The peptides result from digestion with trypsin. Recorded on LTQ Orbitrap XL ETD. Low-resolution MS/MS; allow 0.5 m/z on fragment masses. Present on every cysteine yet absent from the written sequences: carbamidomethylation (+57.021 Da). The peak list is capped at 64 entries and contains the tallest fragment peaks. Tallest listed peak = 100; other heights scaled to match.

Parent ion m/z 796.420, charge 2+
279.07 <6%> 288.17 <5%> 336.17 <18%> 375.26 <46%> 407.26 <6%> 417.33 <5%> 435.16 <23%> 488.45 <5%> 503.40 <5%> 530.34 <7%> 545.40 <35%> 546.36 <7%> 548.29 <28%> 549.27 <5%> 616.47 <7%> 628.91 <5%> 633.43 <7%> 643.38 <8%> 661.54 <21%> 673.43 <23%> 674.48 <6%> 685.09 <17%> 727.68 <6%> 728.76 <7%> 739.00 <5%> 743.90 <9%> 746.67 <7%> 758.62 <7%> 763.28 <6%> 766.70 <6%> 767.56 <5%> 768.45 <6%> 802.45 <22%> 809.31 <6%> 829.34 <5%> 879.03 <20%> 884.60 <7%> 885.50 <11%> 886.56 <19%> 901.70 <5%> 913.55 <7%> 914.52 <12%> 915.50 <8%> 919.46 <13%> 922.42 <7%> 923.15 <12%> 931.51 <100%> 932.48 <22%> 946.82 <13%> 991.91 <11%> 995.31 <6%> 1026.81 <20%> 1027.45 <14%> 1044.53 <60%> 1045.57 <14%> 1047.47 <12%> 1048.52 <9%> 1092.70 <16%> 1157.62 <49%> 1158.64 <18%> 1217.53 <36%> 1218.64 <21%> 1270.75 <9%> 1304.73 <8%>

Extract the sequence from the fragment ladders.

Neutral precursor mass: 1590.825 Da, from m/z 796.420 at charge 2+.

y-ion ladder, read starting at the C-terminus, from H2O plus a proton (19.018):
y2 288.17: +269.15 = a gap that could be L/I + R
y3 375.26: +87.09 = S
y4 488.45: +113.19 = L/I
y5 545.40: +56.95 = G
y6 673.43: +128.03 = K/Q
y7 802.45: +129.02 = E
y8 931.51: +129.06 = E
y9 1044.53: +113.02 = L/I
y10 1157.62: +113.09 = L/I
Between the last y ion and the whole peptide (MH+): 434.21 = an unresolved gap

b series (read from the N-terminus; start 1.007, a proton):
b2 279.07: +278.06 = a gap that could be D + Y, or F + M, or M + M(+15.99)
b3 336.17: +57.10 = G
b4 435.16: +98.99 = V
b5 548.29: +113.13 = L/I
b6 661.54: +113.25 = L/I
b8 919.46: +257.92 = possibly E + E
b9 1047.47: +128.01 = K/Q
b11 1217.53: +170.06 = a gap that could be A + V, or G + L/I
b12 1304.73: +87.20 = S
Interval from the last b ion to the full peptide (MH+ less H2O): 269.09 = a gap that could be L/I + R

Partial sequence: <gap 278.06>GVLLEE(K/Q)GLS<gap 269.15>. Any L could be I.

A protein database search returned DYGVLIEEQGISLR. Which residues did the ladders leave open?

Gap 278.06 -> DY (278.090)
Gap 269.15 -> LR (269.185)
Calculated mass 1590.825 Da; observed 1590.825 Da.

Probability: 99%
Ion assignments:
b2	279.07
y2	288.17
b3	336.17
y3	375.26
a4	407.26
b4-H2O	417.33
b4	435.16
y4	488.45
b5-H2O	530.34
y5	545.40
y5 iso1	546.36
b5	548.29
b5 iso1	549.27
y11 2+	628.91
a6	633.43
b6-H2O	643.38
b6	661.54
y6	673.43
y6 iso1	674.48
y13 2+	739.00
y7	802.45
y8-H2O	913.55
y8-NH3	914.52
y8-NH3 iso1	915.50
b8	919.46
y8	931.51
y8 iso1	932.48
y9	1044.53
y9 iso1	1045.57
b9	1047.47
b9 iso1	1048.52
y10	1157.62
y10 iso1	1158.64
b11	1217.53
b11 iso1	1218.64
b12	1304.73